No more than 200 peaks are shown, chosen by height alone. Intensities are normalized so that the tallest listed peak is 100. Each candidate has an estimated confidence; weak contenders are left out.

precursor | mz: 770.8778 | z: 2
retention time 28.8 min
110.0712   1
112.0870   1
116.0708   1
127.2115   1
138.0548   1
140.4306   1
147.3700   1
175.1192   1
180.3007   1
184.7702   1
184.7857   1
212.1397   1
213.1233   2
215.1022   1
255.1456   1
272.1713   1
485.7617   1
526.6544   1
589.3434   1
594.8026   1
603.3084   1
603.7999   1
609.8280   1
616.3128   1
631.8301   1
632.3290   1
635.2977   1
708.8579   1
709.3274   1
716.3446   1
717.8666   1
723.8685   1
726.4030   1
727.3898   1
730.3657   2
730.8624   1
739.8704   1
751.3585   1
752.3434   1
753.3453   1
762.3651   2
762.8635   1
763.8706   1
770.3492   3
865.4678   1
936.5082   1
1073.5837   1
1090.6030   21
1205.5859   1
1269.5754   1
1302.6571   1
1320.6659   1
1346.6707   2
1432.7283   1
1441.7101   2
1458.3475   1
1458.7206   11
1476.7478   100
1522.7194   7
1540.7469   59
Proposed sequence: STM[Oxidation]DHARHGFLPR
Confidence: low
Fragment assignments: precursor at 1540.75, y9 at 1090.60, precursor-NH3²⁺ at 762.37, y2 at 272.17, y6 at 726.40, y9-NH3 at 1073.58, y10²⁺ at 603.31, y1 at 175.12, y2-NH3 at 255.15, y10-NH3²⁺ at 594.80, y5 at 589.34, b11-CH4SO at 1205.59, b11 at 1269.58, immonium R-NH3 at 112.09, y8-NH3 at 936.51, b11²⁺ at 635.30, y7-NH3 at 865.47, immonium H at 110.07, precursor-NH3²⁺ iso1 at 762.86

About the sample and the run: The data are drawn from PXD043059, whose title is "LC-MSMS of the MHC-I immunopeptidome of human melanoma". The sample was obtained from Homo sapiens. The sample: extract: MHC class I immunoprecipitated peptides. Measurement was carried out with no protease digestion. The instrument used was orbitrap.